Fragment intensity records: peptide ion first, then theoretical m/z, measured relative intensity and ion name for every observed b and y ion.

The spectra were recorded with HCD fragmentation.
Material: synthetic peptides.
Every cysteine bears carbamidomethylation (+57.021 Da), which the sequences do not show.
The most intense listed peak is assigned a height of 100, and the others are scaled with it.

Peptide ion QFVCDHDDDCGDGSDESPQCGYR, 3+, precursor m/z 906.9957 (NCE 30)
175.119 11 y1
276.134 12 b2
338.182 5 y2
342.150 1 y5²⁺
375.203 7 b3
390.677 43 y6²⁺
395.204 19 y3
434.193 9 y7²⁺
535.233 1 b4
555.234 25 y4
556.227 5 y9²⁺
566.704 2 b9²⁺
646.719 1 b10²⁺
675.230 1 b11²⁺
683.293 13 y5
732.743 2 b12²⁺
761.254 2 b13²⁺
780.346 100 y6
794.294 1 y14²⁺
862.283 2 b15²⁺
867.378 51 y7
902.346 1 b7
926.805 1 b16²⁺
996.420 22 y8
1035.363 2 y18²⁺
1092.877 1 y19²⁺
1111.447 23 y9
1132.400 3 b9
1172.892 3 y20²⁺
1198.479 10 y10
1222.426 6 y21²⁺
1255.501 15 y11
1292.431 2 b10
1295.961 2 y22²⁺
1370.528 5 y12
1427.549 4 y13
1464.479 1 b12
1521.500 1 b13
1587.580 1 y14
1608.533 1 b14
1702.607 1 y15
1817.634 1 y16
1932.661 1 y17

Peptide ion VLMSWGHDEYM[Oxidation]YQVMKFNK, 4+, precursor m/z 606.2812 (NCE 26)
147.113 5 y1
213.160 29 b2
261.156 3 y2
334.183 1 y5²⁺
344.200 1 b3
383.718 1 y6²⁺
408.224 3 y3
447.747 1 y7²⁺
529.279 3 y8²⁺
536.319 2 y4
583.597 2 y13³⁺
602.604 4 y14³⁺
602.796 3 y9²⁺
664.631 10 y15³⁺
667.360 7 y5
672.300 3 b16³⁺
684.328 1 y10²⁺
693.641 30 y16³⁺
737.322 100 y17³⁺
766.428 7 y6
775.016 23 y18³⁺
806.363 3 y12²⁺
874.892 3 y13²⁺
894.487 2 y7
903.403 8 y14²⁺
996.443 3 y15²⁺
1039.959 6 y16²⁺
1057.550 2 y8

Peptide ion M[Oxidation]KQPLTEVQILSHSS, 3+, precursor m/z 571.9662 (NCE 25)
106.050 2 y1
193.082 9 y2
251.128 3 b4²⁺
276.138 8 b2
307.670 5 b5²⁺
322.174 4 y6²⁺
330.141 17 y3
358.194 10 b6²⁺
386.203 15 y7²⁺
404.196 18 b3
417.173 48 y4
422.715 54 b7²⁺
435.738 16 y8²⁺
472.250 44 b8²⁺
501.249 11 b4
530.257 94 y5
536.279 49 b9²⁺
592.821 21 b10²⁺
614.333 25 b5
643.341 100 y6
655.851 7 y12²⁺
715.381 15 b6
771.400 75 y7
804.924 4 b14²⁺
844.423 67 b7
870.468 20 y8
943.492 33 b8
999.511 11 y9
1071.550 18 b9
1100.558 13 y10

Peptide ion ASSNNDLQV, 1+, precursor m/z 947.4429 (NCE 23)
474.194 17 b5
589.221 37 b6
702.305 100 b7
789.374 24 y7
830.364 98 b8

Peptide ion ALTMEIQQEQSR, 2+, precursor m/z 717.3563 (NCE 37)
175.119 30 y1
185.128 61 b2
262.151 23 y2
286.176 43 b3
390.210 28 y3
519.252 32 y4
647.311 42 y5
775.369 92 y6
888.453 100 y7
1017.496 92 y8
1148.536 54 y9
1249.584 43 y10

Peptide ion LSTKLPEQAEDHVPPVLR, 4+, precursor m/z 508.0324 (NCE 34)
175.119 7 y1
201.123 7 b2
242.666 3 y4²⁺
288.203 2 y2
291.192 23 y5²⁺
387.271 2 y3
409.256 1 y7²⁺
430.266 14 b4
466.769 1 y8²⁺
484.324 20 y4
496.260 2 y13³⁺
531.291 1 y9²⁺
543.350 5 b5
566.809 4 y10²⁺
576.653 1 y15³⁺
581.377 100 y5
606.809 1 b11²⁺
610.335 1 y16³⁺
630.838 3 y11²⁺
639.346 3 y17³⁺
675.338 2 b12²⁺
680.445 9 y6
695.360 3 y12²⁺
743.886 42 y13²⁺
769.445 2 b7
800.428 12 y14²⁺
817.504 6 y7
864.476 2 y15²⁺
897.504 1 b8
932.531 3 y8
1061.574 3 y9
1132.611 2 y10
1212.611 3 b11
1260.670 1 y11

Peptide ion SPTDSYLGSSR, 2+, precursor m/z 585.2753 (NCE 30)
175.119 10 y1
185.092 56 b2
262.151 7 y2
286.140 13 b3
349.183 10 y3
401.167 31 b4
406.204 84 y4
488.199 12 b5
493.233 5 y9²⁺
519.289 65 y5
541.759 100 y10²⁺
651.262 5 b6
682.352 48 y6
764.346 4 b7
769.384 67 y7
821.368 2 b8
884.411 69 y8
985.458 83 y9
995.432 6 b10
1082.511 3 y10

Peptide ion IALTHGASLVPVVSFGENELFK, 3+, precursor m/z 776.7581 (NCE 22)
147.113 7 y1
185.128 1 b2
294.181 9 y2
432.751 6 b9²⁺
482.285 10 b10²⁺
492.245 6 y8²⁺
530.811 18 b11²⁺
535.761 5 y9²⁺
580.345 22 b12²⁺
585.295 10 y10²⁺
629.880 19 b13²⁺
650.351 2 y5
664.378 20 b7
673.396 13 b14²⁺
683.356 100 y12²⁺
751.410 2 b8
775.440 5 b16²⁺
779.393 9 y6
836.415 40 y7
864.494 15 b9
961.505 5 b19²⁺
963.562 94 b10
965.507 2 y18²⁺
983.483 21 y8
1018.047 5 b20²⁺
1070.515 39 y9
1159.683 17 b12
1169.584 19 y10
1258.752 5 b13
1268.652 4 y11
1365.705 23 y12

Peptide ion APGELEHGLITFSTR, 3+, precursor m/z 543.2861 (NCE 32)
169.097 16 b2
175.119 6 y1
226.119 2 b3
255.637 2 y4²⁺
276.167 3 y2
306.161 3 y5²⁺
355.161 2 b4
362.703 2 y6²⁺
363.199 19 y3
367.677 5 b7²⁺
396.188 13 b8²⁺
452.730 7 b9²⁺
468.245 1 b5
509.272 1 b10²⁺
510.267 33 y4
516.285 37 y9²⁺
559.796 1 b11²⁺
580.807 6 y10²⁺
597.288 2 b6
611.315 83 y5
637.349 13 y11²⁺
701.870 8 y12²⁺
724.399 48 y6
730.381 100 y13²⁺
734.347 1 b7
778.907 30 y14²⁺
791.368 4 b8
837.483 11 y7
894.504 37 y8
904.452 7 b9
1017.536 1 b10
1031.563 11 y9
1160.606 3 y10
1273.690 1 y11

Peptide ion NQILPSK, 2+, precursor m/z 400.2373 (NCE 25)
147.113 6 y1
222.644 1 y4²⁺
234.145 8 y2
243.109 41 b2
279.186 1 y5²⁺
331.198 100 y3
343.216 3 y6²⁺
356.193 14 b3
444.282 69 y4
469.277 2 b4
557.366 60 y5
685.424 3 y6

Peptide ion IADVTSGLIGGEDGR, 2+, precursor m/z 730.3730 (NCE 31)
175.119 3 y1
185.128 24 b2
232.140 45 y2
300.155 100 b3
347.167 10 y3
352.172 1 y7²⁺
399.224 10 b4
476.210 3 y4
500.271 5 b5
533.231 16 y5
580.799 1 y12²⁺
587.304 2 b6
590.253 91 y6
644.325 9 b7
703.337 57 y7
757.409 6 b8
816.421 18 y8
870.493 1 b9
873.442 52 y9
960.474 72 y10
1061.522 98 y11
1160.591 14 y12
1275.618 23 y13
1346.655 8 y14

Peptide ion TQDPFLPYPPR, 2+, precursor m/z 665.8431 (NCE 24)
175.119 10 y1
230.114 42 b2
272.172 2 y2
345.140 44 b3
369.224 23 y3
445.250 2 y7²⁺
493.777 16 y8²⁺
532.288 3 y4
551.290 6 y9²⁺
589.262 5 b5
629.341 100 y5
702.346 34 b6
742.425 10 y6
889.493 5 y7
962.462 7 b8
986.546 82 y8
1059.515 4 b9
1101.573 63 y9

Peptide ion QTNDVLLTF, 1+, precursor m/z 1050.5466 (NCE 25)
230.114 18 b2
459.183 52 b4
558.252 100 b5
671.336 100 b6
784.420 85 b7
885.468 45 b8

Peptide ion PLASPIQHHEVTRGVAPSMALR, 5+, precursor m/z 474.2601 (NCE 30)
175.119 35 y1
211.144 46 b2
245.644 4 y4²⁺
282.181 27 b3
288.203 28 y2
337.686 9 y6²⁺
359.240 100 y3
369.213 36 b4
466.266 18 b5
490.281 50 y4
508.607 14 b14³⁺
508.609 14 y14³⁺
541.630 13 b15³⁺
554.295 19 y15³⁺
565.309 66 b16³⁺
577.313 31 y5
579.824 7 y11²⁺
596.981 5 y16³⁺
597.660 7 b17³⁺
626.671 22 b18³⁺
629.358 11 y12²⁺
667.027 11 y18³⁺
674.365 6 y6
693.880 10 y13²⁺
762.408 24 b14²⁺
762.409 24 y14²⁺
847.460 7 b16²⁺